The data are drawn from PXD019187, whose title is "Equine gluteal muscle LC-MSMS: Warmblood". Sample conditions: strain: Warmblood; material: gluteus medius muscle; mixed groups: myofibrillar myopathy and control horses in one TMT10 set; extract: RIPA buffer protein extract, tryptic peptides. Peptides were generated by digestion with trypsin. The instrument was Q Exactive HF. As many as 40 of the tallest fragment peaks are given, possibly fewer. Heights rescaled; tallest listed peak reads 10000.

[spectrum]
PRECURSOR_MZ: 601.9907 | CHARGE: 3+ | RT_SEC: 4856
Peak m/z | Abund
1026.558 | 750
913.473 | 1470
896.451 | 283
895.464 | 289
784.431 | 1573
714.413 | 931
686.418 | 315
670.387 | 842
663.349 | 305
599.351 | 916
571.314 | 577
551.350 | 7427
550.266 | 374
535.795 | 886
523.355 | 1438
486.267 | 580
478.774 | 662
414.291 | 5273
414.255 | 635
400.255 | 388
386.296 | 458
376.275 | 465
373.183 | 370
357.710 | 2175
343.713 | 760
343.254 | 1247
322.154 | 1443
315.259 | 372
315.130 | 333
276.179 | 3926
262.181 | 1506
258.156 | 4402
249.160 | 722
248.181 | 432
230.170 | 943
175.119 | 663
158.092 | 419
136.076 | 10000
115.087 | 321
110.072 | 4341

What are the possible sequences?
[TMT6plex]-LAHYLENALLDM[Oxidation]R, probability 99%

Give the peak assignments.
y1+ = 175.12 | y2+ = 322.15 | y4+ = 550.27 | y5+ = 663.35 | b1+ = 343.25 | b2+ = 414.29 | b3+ = 551.35 | b3++ = 276.18 | b4+ = 714.41 | b4++ = 357.71 | b5++ = 414.26 | b6++ = 478.77 | b7++ = 535.80 | b8++ = 571.31 | y1-NH3+ = 158.09 | y2-CH4SO+ = 258.16 | y3-CH4SO+ = 373.18 | y4-CH4SO+ = 486.27 | y5-CH4SO+ = 599.35 | y6-CH4SO+ = 670.39 | y7-CH4SO+ = 784.43 | y8-CH4SO+ = 913.47 | y9-CH4SO+ = 1026.56 | a1+ = 315.26 | a2+ = 386.30 | a3+ = 523.36 | a4+ = 686.42 | int. ENA = 315.13 | H immonium = 110.07 | Y immonium = 136.08 | intact tag = 230.17

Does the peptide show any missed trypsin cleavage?
None were missed.

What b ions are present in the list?
b1, b2, b3, b4, b5, b6, b7 and b8.